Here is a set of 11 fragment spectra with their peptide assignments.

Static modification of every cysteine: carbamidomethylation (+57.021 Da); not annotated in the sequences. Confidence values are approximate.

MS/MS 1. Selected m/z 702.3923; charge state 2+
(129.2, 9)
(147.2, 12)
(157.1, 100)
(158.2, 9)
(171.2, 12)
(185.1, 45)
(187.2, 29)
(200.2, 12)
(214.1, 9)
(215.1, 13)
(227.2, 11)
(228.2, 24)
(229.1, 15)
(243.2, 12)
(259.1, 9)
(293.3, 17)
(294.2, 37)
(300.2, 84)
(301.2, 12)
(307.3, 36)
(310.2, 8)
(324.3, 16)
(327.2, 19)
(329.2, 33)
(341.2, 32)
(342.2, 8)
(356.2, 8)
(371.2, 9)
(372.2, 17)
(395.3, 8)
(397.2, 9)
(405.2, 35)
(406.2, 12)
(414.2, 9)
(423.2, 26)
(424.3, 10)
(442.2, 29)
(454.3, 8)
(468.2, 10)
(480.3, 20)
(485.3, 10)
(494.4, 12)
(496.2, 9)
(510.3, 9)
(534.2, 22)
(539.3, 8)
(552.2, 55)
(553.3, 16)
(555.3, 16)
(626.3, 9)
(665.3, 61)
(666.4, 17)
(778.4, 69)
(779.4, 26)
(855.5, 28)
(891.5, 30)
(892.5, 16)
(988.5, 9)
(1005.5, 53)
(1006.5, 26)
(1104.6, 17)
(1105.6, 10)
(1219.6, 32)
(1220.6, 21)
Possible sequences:
1. ALDVNLLLEEFK (99%)
Backbone bonds with an ion: 10 of 11
Taxon: Trichodesmium erythraeum
Observed mass: 1402.770 Da
Order taken from the database: A1-L2
Labelled peaks: 147.2 -> y1; 294.2 -> y2; 423.2 -> y3; 552.2 -> y4; 665.3 -> y5; 778.4 -> y6; 891.5 -> y7; 1005.5 -> y8; 1104.6 -> y9; 1219.6 -> y10; 185.1 -> b2; 300.2 -> b3; 626.3 -> b6; 405.2 -> y3-H2O; 534.2 -> y4-H2O; 988.5 -> y8-NH3; 496.2 -> b5-NH3; 157.1 -> a2; 371.2 -> a4; 485.3 -> a5; 553.3 -> y4 iso1; 666.4 -> y5 iso1; 779.4 -> y6 iso1; 892.5 -> y7 iso1; 1006.5 -> y8 iso1; 1105.6 -> y9 iso1; 1220.6 -> y10 iso1

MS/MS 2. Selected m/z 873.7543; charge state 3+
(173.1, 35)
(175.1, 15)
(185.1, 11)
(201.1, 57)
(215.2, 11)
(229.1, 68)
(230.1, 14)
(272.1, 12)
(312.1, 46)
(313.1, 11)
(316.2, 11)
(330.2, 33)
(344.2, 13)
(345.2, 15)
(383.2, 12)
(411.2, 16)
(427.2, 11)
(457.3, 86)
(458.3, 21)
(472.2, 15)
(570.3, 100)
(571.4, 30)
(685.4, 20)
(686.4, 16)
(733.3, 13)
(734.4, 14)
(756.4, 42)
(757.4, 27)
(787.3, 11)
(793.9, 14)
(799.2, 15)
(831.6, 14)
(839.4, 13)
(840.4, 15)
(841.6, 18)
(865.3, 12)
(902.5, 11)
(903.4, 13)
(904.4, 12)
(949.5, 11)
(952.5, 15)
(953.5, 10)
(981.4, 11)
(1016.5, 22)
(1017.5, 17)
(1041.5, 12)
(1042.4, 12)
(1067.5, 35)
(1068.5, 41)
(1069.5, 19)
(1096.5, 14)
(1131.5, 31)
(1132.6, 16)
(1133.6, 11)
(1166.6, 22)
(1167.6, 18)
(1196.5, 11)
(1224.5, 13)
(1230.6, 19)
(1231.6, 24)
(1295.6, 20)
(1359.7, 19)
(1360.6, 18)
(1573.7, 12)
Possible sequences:
1. VETVDDGTTQDVEVDLM(ox)ADLPGKR (99%)
Backbone bonds with an ion: 15 of 23
Taxon: Trichodesmium erythraeum
Observed mass: 2618.241 Da
Order taken from the database: V1-E2, V4-D6, T8-Q10, D11-V12, P21-K23
Labelled peaks: 175.1 -> y1; 457.3 -> y4; 570.3 -> y5; 685.4 -> y6; 756.4 -> y7; 903.4 -> y8; 1016.5 -> y9; 1131.5 -> y10; 1230.6 -> y11; 1359.7 -> y12; 1573.7 -> y14; 787.3 -> y14++; 952.5 -> y17++; 981.4 -> y18++; 1196.5 -> y22++; 229.1 -> b2; 330.2 -> b3; 312.1 -> b3-H2O; 411.2 -> b4-H2O; 201.1 -> a2; 458.3 -> y4 iso1; 571.4 -> y5 iso1; 757.4 -> y7 iso1; 1017.5 -> y9 iso1; 1132.6 -> y10 iso1; 1360.6 -> y12 iso1

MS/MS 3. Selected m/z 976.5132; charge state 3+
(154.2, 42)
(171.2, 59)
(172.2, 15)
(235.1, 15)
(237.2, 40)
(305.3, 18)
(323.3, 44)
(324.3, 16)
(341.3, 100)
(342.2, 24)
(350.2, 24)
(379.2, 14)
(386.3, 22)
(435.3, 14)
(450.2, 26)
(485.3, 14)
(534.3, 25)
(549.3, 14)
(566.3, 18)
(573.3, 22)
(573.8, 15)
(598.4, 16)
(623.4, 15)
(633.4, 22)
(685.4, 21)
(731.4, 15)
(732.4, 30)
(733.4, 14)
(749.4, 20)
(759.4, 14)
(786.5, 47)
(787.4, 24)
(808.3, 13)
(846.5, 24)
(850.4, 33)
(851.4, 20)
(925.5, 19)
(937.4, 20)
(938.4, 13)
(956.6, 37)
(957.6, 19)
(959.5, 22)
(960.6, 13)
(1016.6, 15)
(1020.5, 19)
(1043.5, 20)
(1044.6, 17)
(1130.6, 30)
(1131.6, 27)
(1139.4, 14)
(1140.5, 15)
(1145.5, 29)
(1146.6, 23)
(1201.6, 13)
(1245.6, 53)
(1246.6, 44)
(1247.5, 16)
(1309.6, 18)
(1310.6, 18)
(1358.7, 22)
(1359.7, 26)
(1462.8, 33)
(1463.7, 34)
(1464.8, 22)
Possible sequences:
1. LSPHVVVNLGEVNFIDSSGLTSLVAGM(ox)R (99%)
Backbone bonds with an ion: 17 of 27
Taxon: Trichodesmium erythraeum
Observed mass: 2926.518 Da
Order taken from the database: L1-H4, F14-I15, D16-S18, G19-L20, S22-L23, G26-R28
Labelled peaks: 379.2 -> y3; 450.2 -> y4; 549.3 -> y5; 749.4 -> y7; 850.4 -> y8; 1020.5 -> y10; 1309.6 -> y13; 956.6 -> y18++; 435.3 -> b4; 534.3 -> b5; 633.4 -> b6; 732.4 -> b7; 846.5 -> b8; 959.5 -> b9; 1016.6 -> b10; 1145.5 -> b11; 573.3 -> b11++; 623.4 -> b12++; 1358.7 -> b13; 731.4 -> y7-H2O; 733.4 -> b7 iso1; 851.4 -> y8 iso1; 960.6 -> b9 iso1; 1146.6 -> b11 iso1; 1310.6 -> y13 iso1

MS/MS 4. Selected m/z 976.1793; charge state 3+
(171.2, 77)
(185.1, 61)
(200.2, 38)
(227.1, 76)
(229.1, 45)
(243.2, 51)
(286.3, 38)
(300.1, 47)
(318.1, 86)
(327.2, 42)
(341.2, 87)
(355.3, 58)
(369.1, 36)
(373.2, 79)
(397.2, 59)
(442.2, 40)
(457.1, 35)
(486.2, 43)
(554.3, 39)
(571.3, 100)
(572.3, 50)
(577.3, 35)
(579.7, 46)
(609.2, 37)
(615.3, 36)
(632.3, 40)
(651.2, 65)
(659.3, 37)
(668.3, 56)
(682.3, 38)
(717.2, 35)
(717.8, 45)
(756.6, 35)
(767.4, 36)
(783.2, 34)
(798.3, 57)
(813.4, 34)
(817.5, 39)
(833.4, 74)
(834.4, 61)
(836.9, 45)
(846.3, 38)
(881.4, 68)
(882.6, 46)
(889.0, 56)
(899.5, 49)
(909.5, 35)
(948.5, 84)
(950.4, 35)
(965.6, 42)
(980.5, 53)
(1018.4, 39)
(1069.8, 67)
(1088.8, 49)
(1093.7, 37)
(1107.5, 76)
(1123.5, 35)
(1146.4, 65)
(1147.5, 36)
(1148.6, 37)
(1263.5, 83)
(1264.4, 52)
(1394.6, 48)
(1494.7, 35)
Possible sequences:
1. VIVAAPVKEEALNVVMGVNDNLYDPEK (90%)
Backbone bonds with an ion: 5 of 26
Taxon: Trichodesmium erythraeum
Observed mass: 2925.516 Da
Order taken from the database: V1-V15, G17-V18, N19-L22, Y23-D24, P25-K27
Labelled peaks: 373.2 -> y3; 651.2 -> y5; 1107.5 -> y9; 1263.5 -> y11; 1394.6 -> y12; 185.1 -> a2; 554.3 -> b11++ or y9++; 1264.4 -> y11 iso1

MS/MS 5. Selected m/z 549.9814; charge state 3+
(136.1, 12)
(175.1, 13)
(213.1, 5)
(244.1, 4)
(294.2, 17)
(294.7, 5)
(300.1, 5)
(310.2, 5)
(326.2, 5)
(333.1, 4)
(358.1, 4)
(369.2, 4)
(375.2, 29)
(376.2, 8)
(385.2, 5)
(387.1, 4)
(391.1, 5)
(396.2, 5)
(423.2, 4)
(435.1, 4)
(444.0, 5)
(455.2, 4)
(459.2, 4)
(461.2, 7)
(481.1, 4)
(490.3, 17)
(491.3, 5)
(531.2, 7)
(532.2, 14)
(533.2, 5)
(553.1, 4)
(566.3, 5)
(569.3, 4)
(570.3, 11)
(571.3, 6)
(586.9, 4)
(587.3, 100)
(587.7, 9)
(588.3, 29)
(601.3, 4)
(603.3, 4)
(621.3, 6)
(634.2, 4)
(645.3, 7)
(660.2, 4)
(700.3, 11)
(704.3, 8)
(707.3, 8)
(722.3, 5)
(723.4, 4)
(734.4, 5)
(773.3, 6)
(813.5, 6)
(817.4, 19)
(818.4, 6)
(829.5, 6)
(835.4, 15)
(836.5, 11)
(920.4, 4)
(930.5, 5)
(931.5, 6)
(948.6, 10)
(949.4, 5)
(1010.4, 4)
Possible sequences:
1. YTDKLTILIPDSLR (99%)
Backbone bonds with an ion: 8 of 13
Taxon: Trichodesmium erythraeum
Observed mass: 1646.922 Da
Order taken from the database: Y1-L5, S12-L13
Labelled peaks: 175.1 -> y1; 375.2 -> y3; 490.3 -> y4; 587.3 -> y5; 294.2 -> y5++; 700.3 -> y6; 813.5 -> y7; 621.3 -> b5; 722.3 -> b6; 835.4 -> b7; 948.6 -> b8; 569.3 -> y5-H2O; 570.3 -> y5-NH3; 603.3 -> b5-H2O; 704.3 -> b6-H2O; 817.4 -> b7-H2O; 930.5 -> b8-H2O; 931.5 -> b8-NH3; 136.1 -> immonium Y; 376.2 -> y3 iso1; 949.4 -> b8 iso1

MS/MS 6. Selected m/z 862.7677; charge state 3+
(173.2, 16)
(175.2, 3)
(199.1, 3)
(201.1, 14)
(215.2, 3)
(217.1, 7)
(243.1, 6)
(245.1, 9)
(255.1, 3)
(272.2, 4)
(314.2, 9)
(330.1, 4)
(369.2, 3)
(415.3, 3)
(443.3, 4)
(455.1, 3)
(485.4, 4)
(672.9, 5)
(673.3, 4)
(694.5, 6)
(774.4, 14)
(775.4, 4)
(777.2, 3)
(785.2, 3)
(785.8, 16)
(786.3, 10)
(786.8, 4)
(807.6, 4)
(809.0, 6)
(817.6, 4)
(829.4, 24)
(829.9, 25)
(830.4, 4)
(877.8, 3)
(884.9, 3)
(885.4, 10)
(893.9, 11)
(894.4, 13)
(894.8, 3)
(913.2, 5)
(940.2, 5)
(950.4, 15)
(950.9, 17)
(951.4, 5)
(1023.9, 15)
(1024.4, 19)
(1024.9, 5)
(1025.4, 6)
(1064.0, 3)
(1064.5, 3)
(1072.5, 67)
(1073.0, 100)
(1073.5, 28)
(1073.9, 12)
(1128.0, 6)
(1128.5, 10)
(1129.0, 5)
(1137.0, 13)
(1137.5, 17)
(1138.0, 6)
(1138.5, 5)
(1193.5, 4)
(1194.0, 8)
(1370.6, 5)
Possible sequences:
1. SLIEPFLESPESLRVDCEVNPR (99%)
Backbone bonds with an ion: 13 of 21
Taxon: Trichodesmium erythraeum
Observed mass: 2585.281 Da
Order taken from the database: S1-L2, P10-E11, S12-D16, C17-E18, V19-N20
Labelled peaks: 175.2 -> y1; 272.2 -> y2; 485.4 -> y4; 774.4 -> y6; 672.9 -> y11++; 785.8 -> y13++; 829.9 -> y14++; 894.4 -> y15++; 950.9 -> y16++; 1024.4 -> y17++; 1073.0 -> y18++; 1137.5 -> y19++; 1194.0 -> y20++; 201.1 -> b2; 314.2 -> b3; 443.3 -> b4; 255.1 -> y2-NH3; 369.2 -> y3-NH3; 173.2 -> a2; 415.3 -> a4; 885.4 -> y15-NH3++ or y15-H2O++; 1128.5 -> y19-NH3++ or y19-H2O++; 775.4 -> y6 iso1

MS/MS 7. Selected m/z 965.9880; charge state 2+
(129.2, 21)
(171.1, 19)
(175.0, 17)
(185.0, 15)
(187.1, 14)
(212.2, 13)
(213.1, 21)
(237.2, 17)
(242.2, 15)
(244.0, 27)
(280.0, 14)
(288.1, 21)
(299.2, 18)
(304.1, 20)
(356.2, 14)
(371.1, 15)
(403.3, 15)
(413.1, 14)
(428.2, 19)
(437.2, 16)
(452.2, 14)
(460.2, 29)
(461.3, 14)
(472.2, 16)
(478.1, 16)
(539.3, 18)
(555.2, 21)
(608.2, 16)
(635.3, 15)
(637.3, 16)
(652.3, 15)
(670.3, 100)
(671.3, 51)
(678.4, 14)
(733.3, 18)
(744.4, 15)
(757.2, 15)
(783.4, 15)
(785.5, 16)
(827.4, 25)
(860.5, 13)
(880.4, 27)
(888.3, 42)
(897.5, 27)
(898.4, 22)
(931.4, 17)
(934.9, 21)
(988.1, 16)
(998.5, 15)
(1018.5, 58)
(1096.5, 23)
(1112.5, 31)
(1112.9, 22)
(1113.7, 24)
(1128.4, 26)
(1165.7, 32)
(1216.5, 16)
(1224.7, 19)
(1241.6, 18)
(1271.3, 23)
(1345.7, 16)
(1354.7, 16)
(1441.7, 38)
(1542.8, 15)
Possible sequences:
1. TTGETSLENTNIPGIVER (99%)
Backbone bonds with an ion: 11 of 17
Taxon: Trichodesmium erythraeum
Observed mass: 1929.961 Da
Order taken from the database: T1-E4, P13-I15, E17-R18
Labelled peaks: 304.1 -> y2; 403.3 -> y3; 670.3 -> y6; 783.4 -> y7; 897.5 -> y8; 998.5 -> y9; 1112.5 -> y10; 1241.6 -> y11; 1354.7 -> y12; 1441.7 -> y13; 1542.8 -> y14; 652.3 -> y6-H2O; 880.4 -> y8-NH3; 185.0 -> b2-H2O; 242.2 -> b3-H2O; 371.1 -> b4-H2O; 472.2 -> b5-H2O; 175.0 -> y1 or a2; 671.3 -> y6 iso1

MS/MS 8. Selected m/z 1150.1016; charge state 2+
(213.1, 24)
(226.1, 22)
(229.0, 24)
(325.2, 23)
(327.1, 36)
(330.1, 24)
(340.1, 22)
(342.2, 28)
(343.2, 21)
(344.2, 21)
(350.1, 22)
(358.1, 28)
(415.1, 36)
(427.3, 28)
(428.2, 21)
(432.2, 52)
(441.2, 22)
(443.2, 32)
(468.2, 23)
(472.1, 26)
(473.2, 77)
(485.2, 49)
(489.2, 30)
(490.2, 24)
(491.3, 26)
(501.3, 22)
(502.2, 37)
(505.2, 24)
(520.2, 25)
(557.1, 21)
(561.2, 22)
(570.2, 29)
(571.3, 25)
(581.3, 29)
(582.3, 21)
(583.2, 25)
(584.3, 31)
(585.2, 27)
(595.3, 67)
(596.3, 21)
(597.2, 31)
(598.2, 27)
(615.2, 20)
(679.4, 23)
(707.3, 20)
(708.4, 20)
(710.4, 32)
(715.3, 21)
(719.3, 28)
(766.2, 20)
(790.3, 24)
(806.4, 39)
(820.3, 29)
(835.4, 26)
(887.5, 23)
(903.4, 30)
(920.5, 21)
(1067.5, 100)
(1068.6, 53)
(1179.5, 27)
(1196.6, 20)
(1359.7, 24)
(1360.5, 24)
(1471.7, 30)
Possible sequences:
1. TATNNIVNLYQPFLDYALTK (90%)
Backbone bonds with an ion: 7 of 19
Taxon: Trichodesmium erythraeum
Observed mass: 2298.189 Da
Order taken from the database: T1-N5, V7-N8, L9-Q11, P12-L14, A17-K20
Labelled peaks: 432.2 -> y4; 595.3 -> y5; 710.4 -> y6; 1067.5 -> y9; 1471.7 -> y12; 502.2 -> b5; 615.2 -> b6; 806.4 -> y7-NH3; 485.2 -> b5-NH3; 597.2 -> b6-H2O; 596.3 -> y5 iso1; 1068.6 -> y9 iso1

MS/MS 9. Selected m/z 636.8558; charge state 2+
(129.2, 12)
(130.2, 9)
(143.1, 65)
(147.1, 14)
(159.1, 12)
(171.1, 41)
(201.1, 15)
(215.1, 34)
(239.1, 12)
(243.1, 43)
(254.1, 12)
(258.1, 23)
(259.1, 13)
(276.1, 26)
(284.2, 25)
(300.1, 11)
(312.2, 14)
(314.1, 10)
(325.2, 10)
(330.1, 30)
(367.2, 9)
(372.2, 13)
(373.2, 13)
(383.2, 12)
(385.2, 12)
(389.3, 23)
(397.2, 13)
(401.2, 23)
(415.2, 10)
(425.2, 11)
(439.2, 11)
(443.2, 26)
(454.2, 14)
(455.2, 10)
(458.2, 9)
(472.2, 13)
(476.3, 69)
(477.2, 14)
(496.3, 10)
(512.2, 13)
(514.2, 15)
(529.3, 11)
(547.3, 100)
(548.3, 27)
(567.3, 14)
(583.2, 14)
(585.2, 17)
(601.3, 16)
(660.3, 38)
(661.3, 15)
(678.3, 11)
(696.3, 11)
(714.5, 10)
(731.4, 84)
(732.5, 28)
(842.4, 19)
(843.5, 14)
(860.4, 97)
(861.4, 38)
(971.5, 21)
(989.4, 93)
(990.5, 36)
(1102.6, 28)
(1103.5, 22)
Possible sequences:
1. GIIEEAIASLEK (99%)
Backbone bonds with an ion: 10 of 11
Taxon: Trichodesmium erythraeum
Observed mass: 1271.697 Da
Order taken from the database: G1-I2
Labelled peaks: 147.1 -> y1; 276.1 -> y2; 389.3 -> y3; 476.3 -> y4; 547.3 -> y5; 660.3 -> y6; 731.4 -> y7; 860.4 -> y8; 989.4 -> y9; 1102.6 -> y10; 171.1 -> b2; 284.2 -> b3; 258.1 -> y2-H2O; 372.2 -> y3-NH3; 458.2 -> y4-H2O; 529.3 -> y5-H2O; 842.4 -> y8-H2O; 971.5 -> y9-H2O; 143.1 -> a2; 385.2 -> a4; 514.2 -> a5; 477.2 -> y4 iso1; 548.3 -> y5 iso1; 661.3 -> y6 iso1; 732.5 -> y7 iso1; 861.4 -> y8 iso1; 990.5 -> y9 iso1; 1103.5 -> y10 iso1

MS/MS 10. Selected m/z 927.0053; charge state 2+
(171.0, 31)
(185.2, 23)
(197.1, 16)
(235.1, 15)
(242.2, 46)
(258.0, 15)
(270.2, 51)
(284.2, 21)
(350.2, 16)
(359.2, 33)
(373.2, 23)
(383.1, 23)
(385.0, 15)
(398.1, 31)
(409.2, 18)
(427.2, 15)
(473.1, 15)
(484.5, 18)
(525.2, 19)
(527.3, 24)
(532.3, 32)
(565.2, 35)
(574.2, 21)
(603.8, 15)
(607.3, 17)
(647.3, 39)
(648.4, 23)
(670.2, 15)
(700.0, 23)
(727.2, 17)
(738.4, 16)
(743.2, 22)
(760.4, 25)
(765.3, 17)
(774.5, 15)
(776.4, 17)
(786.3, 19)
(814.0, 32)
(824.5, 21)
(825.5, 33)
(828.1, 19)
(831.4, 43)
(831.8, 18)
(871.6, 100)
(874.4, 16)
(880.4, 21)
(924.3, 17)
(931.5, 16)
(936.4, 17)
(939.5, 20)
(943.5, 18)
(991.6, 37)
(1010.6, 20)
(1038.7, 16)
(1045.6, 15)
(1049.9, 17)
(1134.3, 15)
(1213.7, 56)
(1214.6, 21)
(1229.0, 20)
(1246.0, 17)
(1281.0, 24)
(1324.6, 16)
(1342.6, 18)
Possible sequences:
1. GIVLQEPSVVAIDQEQK (99%)
Backbone bonds with an ion: 10 of 16
Taxon: Trichodesmium erythraeum
Observed mass: 1851.996 Da
Order taken from the database: G1-I2, P7-S8, Q14-K17
Labelled peaks: 532.3 -> y4; 647.3 -> y5; 760.4 -> y6; 831.4 -> y7; 1213.7 -> y11; 607.3 -> y11++; 1342.6 -> y12; 171.0 -> b2; 270.2 -> b3; 383.1 -> b4; 824.5 -> b8; 1324.6 -> y12-H2O; 242.2 -> a3; 1214.6 -> y11 iso1

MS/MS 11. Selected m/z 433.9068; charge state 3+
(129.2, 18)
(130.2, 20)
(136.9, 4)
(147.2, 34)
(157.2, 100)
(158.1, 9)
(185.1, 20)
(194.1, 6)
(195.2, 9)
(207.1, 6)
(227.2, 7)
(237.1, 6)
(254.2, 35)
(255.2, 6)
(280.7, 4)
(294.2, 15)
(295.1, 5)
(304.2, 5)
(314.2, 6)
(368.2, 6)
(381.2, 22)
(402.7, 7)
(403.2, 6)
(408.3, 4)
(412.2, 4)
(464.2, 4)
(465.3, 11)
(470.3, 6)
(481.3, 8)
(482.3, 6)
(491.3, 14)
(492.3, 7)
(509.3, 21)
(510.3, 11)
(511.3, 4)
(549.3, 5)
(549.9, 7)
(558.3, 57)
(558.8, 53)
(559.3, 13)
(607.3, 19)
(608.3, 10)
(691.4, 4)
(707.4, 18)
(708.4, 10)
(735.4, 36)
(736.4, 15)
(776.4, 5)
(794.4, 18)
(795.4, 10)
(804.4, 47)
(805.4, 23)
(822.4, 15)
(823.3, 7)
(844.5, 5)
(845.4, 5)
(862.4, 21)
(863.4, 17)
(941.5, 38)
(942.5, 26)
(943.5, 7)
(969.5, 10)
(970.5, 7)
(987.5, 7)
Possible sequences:
1. AIPRPGTPESFK (99%)
Backbone bonds with an ion: 7 of 11
Taxon: Trichodesmium erythraeum
Observed mass: 1298.699 Da
Order taken from the database: A1-I2, P3-R4, P5-T7
Labelled peaks: 147.2 -> y1; 294.2 -> y2; 381.2 -> y3; 510.3 -> y4; 607.3 -> y5; 304.2 -> y5++; 862.4 -> y8; 558.3 -> y10++; 185.1 -> b2; 130.2 -> y1-NH3; 844.5 -> y8-H2O; 845.4 -> y8-NH3; 549.3 -> y10-H2O++; 157.2 -> a2; 254.2 -> a3; 511.3 -> y4 iso1; 608.3 -> y5 iso1

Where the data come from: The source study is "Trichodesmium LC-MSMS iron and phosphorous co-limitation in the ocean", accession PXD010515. Taxon: Trichodesmium erythraeum IMS101. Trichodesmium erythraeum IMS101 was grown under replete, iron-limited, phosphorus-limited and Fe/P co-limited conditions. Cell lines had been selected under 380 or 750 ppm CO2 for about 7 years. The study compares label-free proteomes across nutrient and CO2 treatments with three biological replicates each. Experimental condition: strain: IMS101. Digestion: trypsin. Acquisition was done on Orbitrap Fusion. The fragment scans are low resolution (about ±0.5 m/z).